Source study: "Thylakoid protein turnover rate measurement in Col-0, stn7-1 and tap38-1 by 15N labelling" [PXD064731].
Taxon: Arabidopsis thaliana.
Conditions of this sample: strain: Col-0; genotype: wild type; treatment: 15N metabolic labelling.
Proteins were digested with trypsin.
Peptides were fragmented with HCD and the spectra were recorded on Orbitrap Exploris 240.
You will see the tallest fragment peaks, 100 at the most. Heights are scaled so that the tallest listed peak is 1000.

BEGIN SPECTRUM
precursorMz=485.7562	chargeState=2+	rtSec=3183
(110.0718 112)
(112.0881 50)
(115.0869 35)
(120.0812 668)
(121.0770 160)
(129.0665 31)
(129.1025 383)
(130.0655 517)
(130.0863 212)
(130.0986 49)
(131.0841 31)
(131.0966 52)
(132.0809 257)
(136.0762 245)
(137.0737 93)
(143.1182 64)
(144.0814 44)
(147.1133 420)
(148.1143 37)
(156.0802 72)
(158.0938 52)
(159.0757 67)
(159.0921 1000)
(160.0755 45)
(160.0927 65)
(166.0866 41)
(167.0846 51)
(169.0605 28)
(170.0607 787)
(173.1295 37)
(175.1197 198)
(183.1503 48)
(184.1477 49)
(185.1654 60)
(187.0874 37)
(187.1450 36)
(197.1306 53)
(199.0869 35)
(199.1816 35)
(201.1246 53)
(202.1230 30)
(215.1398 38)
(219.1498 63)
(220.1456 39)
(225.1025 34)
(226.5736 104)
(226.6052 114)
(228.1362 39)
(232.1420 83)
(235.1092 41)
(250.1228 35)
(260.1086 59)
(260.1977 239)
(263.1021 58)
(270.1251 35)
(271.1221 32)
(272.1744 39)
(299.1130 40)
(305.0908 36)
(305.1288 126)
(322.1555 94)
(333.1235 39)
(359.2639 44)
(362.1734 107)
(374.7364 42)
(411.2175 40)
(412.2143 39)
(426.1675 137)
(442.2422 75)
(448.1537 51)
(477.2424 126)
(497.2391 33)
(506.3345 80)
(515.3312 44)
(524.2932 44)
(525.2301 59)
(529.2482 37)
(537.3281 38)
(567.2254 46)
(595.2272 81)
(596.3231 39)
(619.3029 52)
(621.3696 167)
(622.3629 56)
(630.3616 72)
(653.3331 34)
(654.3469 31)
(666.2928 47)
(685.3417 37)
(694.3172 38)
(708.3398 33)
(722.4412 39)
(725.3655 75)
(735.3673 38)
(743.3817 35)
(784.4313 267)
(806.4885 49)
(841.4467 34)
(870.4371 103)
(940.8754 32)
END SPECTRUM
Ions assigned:
147.1133  y1 +K
260.1977  y2 +L
359.2639  y3 +V
506.3345  y4 +F
621.3696  y5 +D
784.4313  y6 +Y
129.1025  y1-H2O
130.0863  y1-NH3
322.1555  a2
477.2424  precursor-NH3 2+
362.1734  int(DFV)
426.1675  int(YDF)
120.0812  immonium F
136.0762  immonium Y
159.0921  immonium W
ID: WYDFVLK, very high
Mods: none
Elemental formula: C50H67N9O11
Theoretical neutral mass: 969.4960 Da
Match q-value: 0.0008
Order not shown by the fragments: none